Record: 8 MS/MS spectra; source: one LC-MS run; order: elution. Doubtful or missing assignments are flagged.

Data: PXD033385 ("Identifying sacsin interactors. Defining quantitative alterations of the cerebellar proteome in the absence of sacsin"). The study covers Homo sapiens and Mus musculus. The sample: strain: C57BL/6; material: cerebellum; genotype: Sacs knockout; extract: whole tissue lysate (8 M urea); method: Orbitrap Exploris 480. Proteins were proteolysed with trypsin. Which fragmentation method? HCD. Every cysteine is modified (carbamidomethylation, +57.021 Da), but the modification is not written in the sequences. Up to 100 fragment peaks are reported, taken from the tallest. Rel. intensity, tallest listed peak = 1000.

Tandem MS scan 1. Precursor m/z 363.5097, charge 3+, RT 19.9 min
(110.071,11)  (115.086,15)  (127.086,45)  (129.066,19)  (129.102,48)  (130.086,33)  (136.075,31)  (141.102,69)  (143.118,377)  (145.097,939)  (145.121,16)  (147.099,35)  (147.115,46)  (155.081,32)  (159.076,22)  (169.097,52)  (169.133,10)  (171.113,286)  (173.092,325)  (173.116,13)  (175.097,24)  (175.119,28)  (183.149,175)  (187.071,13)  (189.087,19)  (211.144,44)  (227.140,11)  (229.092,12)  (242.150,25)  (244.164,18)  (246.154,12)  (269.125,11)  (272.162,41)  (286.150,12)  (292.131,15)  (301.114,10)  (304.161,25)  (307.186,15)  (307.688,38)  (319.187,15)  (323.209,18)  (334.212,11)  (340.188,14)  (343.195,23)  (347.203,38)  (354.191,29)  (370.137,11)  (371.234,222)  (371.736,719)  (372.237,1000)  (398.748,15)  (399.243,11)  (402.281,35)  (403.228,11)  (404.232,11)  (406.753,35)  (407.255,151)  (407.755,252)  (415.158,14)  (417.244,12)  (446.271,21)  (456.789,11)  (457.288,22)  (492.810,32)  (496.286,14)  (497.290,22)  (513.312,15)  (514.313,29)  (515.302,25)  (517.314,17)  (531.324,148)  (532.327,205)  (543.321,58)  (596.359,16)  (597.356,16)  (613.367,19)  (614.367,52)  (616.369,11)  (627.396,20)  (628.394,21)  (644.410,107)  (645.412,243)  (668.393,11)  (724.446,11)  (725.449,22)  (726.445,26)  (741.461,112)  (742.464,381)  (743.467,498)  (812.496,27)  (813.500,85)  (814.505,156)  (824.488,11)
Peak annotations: 159.076 a2 | 175.119 y1 | 187.071 b2 | 246.154 y2 | 272.162 y5++ | 301.114 b3 | 347.203 y3 | 415.158 b4 | 446.271 y4 | 543.321 y5
Peptide call: DANNMPVTAR [90%]
Modifications: none | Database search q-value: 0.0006

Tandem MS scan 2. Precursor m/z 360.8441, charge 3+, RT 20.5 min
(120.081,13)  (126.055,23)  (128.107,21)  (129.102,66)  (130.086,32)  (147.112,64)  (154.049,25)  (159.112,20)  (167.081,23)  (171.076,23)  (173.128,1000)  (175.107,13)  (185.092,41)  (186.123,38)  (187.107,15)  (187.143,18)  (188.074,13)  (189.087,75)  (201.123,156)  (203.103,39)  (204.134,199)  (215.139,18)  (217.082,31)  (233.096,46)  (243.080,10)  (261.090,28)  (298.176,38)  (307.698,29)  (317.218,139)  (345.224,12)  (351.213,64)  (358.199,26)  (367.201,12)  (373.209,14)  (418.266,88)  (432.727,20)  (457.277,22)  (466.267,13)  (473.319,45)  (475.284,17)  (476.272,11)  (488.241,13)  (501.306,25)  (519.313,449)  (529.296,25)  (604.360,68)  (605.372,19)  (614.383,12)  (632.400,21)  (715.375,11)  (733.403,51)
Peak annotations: 129.102 y1-H2O | 130.086 y1-NH3 | 147.112 y1 | 189.087 a2 | 217.082 b2 | 358.199 y6-H2O++ | 367.201 y6++ | 432.727 y7++ | 473.319 y4 | 488.241 y8-H2O++ | 604.360 y5 | 733.403 y6
Peptide call: SEMEMGLRK [90%]
Modifications: none | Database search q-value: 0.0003

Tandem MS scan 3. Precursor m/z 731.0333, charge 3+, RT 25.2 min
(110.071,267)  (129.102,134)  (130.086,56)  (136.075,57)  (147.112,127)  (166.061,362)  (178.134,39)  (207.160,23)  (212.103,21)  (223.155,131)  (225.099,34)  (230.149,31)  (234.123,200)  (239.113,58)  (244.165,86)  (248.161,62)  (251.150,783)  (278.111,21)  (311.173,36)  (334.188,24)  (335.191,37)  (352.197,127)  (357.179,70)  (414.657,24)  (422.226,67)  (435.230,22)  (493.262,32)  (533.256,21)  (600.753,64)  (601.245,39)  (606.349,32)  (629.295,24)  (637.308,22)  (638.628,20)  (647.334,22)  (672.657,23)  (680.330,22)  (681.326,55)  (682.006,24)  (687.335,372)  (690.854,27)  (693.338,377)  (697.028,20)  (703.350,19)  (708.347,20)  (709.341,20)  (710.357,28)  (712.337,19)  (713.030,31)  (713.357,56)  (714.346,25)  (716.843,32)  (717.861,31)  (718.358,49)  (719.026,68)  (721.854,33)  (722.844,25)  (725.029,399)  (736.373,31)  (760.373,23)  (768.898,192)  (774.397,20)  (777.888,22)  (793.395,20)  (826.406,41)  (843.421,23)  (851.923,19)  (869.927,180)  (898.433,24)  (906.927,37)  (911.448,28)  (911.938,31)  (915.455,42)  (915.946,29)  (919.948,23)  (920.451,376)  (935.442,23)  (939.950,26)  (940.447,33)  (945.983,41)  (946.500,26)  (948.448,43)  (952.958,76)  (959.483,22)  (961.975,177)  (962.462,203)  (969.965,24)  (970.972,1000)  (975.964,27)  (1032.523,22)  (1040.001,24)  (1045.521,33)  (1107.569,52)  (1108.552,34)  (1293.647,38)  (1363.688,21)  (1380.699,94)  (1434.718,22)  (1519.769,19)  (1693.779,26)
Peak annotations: 110.071 H immonium | 129.102 y1-H2O | 130.086 y1-NH3 | 147.112 y1 | 223.155 a2 | 230.149 y2-H2O | 239.113 int(HT) | 248.161 y2 | 251.150 b2 | 334.188 b3-H2O | 335.191 y3 | 352.197 b3 | 422.226 y4 | 435.230 b4-H2O | 493.262 y5 | 606.349 y6 | 647.334 y12++ | 690.854 y13++ | 693.338 y20+++ | 712.337 b7 | 718.358 y7-NH3 | 725.029 parent-H2O+++ | 760.373 y15-NH3++ | 768.898 y15++ | 793.395 b8-H2O | 826.406 y16++ | 869.927 y17++ | 898.433 b9 | 911.448 y18-H2O++ | 911.938 y18-NH3++ | 919.948 b18-H2O++ | 920.451 y18++ | 961.975 y19-H2O++ | 962.462 y19-NH3++ | 970.972 y19++ | 1107.569 y10 | 1293.647 y12 | 1363.688 y13-NH3 | 1380.699 y13 | 1519.769 y15-NH3
Peptide call: IHTTSDGVSSVSERELASSTK [99%]
Modifications: none | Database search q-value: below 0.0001

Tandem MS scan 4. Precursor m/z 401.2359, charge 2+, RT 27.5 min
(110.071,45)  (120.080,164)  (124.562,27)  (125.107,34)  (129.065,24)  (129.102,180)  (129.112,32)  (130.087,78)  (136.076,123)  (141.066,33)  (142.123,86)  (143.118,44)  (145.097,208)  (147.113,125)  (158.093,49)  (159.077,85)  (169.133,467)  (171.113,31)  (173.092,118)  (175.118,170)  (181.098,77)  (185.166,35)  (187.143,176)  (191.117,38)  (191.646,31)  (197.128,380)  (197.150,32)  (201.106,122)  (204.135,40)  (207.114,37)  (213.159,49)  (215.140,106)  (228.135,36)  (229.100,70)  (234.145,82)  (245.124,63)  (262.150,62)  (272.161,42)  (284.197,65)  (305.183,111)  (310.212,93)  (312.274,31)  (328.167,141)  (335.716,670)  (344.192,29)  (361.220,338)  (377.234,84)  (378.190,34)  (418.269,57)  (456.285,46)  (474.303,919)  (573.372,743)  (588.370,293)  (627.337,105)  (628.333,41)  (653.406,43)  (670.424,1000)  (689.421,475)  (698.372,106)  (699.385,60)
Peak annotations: 129.112 R immonium | 158.093 y1-NH3 | 169.133 int(PV-CO) | 175.118 y1 | 185.166 int(VI-CO) | 197.128 int(PV) | 201.106 a2 | 213.159 int(VI) | 229.100 b2 | 245.124 y2-NH3 | 262.150 y2 | 310.212 int(PVI) | 328.167 b3 | 335.716 y6++ | 344.192 y3-NH3 | 361.220 y3 | 456.285 y4-H2O | 474.303 y4 | 573.372 y5 | 653.406 y6-NH3 | 670.424 y6
Peptide call: MPVIVSR [99%]
Modifications: none | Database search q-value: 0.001

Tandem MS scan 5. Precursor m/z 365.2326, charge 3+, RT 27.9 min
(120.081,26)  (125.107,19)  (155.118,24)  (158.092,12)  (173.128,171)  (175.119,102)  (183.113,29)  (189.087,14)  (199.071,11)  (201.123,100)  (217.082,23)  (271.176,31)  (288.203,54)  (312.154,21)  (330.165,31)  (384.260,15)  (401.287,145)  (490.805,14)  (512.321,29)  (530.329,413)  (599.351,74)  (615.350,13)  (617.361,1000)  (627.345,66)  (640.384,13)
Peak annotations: 490.805 y9++ | 640.384 y5
Peptide call: LGGLLSHLRK [60%] / RRIHLELR via the M+1 peak [15%]
Different peptides fit this precursor.

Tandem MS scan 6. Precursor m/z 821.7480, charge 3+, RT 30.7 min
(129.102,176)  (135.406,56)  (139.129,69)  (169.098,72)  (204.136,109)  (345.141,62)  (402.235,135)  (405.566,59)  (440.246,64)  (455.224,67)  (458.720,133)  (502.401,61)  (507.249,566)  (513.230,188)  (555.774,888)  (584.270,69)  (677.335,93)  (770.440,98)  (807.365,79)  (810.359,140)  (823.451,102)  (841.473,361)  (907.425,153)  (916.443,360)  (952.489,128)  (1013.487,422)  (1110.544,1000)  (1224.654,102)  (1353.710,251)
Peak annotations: 129.102 y1-H2O | 169.098 int(AP) | 204.136 y2 | 345.141 int(SQE) | 402.235 b4 | 458.720 y10++ | 507.249 y11++ | 513.230 int(PASQE) | 555.774 y12++ | 770.440 b8 | 841.473 b9 | 916.443 y10 | 1013.487 y11 | 1110.544 y12 | 1224.654 b13 | 1353.710 b14
Peptide call: SSKVPSALAPASQEPPPAASAEADGK [90%]
Modifications: none | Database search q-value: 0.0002

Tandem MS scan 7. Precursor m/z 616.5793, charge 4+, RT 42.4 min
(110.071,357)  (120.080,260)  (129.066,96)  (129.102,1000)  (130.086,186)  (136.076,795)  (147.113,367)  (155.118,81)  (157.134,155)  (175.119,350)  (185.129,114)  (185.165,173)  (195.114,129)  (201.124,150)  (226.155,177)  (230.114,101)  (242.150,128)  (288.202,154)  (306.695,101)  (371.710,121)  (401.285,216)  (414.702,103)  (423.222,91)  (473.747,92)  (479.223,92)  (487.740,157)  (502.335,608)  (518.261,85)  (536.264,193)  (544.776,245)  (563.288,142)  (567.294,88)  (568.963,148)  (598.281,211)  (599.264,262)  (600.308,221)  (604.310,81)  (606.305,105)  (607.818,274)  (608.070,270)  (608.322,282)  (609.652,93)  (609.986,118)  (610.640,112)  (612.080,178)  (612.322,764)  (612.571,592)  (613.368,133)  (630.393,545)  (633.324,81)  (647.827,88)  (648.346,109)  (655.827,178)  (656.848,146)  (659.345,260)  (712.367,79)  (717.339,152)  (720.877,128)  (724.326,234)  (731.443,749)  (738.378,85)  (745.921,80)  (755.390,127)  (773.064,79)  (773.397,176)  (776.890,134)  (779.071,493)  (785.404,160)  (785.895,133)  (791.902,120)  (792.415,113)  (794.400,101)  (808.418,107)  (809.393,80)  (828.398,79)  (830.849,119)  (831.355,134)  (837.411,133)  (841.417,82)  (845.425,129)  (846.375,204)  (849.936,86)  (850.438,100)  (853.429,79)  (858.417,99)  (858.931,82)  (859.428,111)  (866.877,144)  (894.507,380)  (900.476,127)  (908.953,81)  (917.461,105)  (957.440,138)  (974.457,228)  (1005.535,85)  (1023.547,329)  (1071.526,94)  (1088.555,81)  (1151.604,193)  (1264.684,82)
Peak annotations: 136.076 Y immonium | 175.119 y1 | 226.155 int(PK) | 230.114 int(TQ) | 242.150 int(LQ) | 288.202 y2 | 306.695 y5-H2O++ | 401.285 y3 | 414.702 b7-NH3++ | 423.222 b7++ | 479.223 b8-NH3++ | 487.740 b8++ | 502.335 y4 | 536.264 b9++ | 567.294 y9-H2O++ | 600.308 b10++ | 612.080 parent-H2O++++ | 612.322 parent-NH3++++ | 612.571 parent-NH3++++ isotope | 613.368 y5-NH3 | 630.393 y5 | 648.346 b11-NH3++ | 656.848 b11++ | 712.367 b12-NH3++ | 720.877 b12++ | 731.443 y6 | 755.390 y18+++ | 776.890 b13-NH3++ | 779.071 y19+++ | 785.404 b13++ | 828.398 b7-NH3 | 845.425 b7 | 858.417 b14-NH3++ | 858.931 y14-NH3++ | 859.428 y14-NH3++ isotope | 894.507 y7 | 908.953 b15-NH3++ | 917.461 b15++ | 957.440 b8-NH3 | 974.457 b8 | 1005.535 y8-H2O | 1023.547 y8 | 1071.526 b9 | 1088.555 b18++ | 1151.604 y9 | 1264.684 y10
Peptide call: KANRPYDEPKLQEYTQTILR [99%]
Modifications: none | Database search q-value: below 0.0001

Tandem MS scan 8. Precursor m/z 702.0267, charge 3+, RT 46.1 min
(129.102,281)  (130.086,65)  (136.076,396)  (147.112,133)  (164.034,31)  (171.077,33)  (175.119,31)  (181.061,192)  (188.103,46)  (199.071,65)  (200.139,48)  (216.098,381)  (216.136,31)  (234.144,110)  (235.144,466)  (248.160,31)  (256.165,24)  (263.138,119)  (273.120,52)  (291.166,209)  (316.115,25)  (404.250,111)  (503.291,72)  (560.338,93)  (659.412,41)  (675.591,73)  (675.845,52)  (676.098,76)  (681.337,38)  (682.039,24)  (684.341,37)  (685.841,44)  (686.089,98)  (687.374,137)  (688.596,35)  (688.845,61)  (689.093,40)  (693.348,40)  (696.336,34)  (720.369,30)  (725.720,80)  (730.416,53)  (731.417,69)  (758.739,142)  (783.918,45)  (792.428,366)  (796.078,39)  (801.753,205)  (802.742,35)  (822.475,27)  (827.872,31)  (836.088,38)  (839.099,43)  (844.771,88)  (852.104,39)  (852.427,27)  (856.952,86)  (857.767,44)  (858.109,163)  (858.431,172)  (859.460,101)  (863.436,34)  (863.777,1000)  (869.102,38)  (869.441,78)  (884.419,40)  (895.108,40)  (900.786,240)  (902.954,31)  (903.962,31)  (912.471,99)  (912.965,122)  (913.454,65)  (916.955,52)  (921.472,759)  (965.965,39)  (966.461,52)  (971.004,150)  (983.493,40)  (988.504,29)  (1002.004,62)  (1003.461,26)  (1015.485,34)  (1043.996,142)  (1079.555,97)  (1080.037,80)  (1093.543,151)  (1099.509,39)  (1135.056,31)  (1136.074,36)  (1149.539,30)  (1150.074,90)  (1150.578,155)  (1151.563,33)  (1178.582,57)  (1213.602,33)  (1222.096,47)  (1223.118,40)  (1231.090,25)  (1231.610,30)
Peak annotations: 136.076 Y immonium | 175.119 y1 | 235.144 a2 | 263.138 b2 | 503.291 y4 | 730.416 y6 | 783.918 y13-NH3++ | 792.428 y13++ | 856.952 y14++ | 859.460 y7 | 912.471 y15-H2O++ | 912.965 y15-NH3++ | 921.472 y15++ | 971.004 y16++ | 988.504 y8
Peptide call: YVEEPRTQLEENISQLR [99%]
Modifications: none | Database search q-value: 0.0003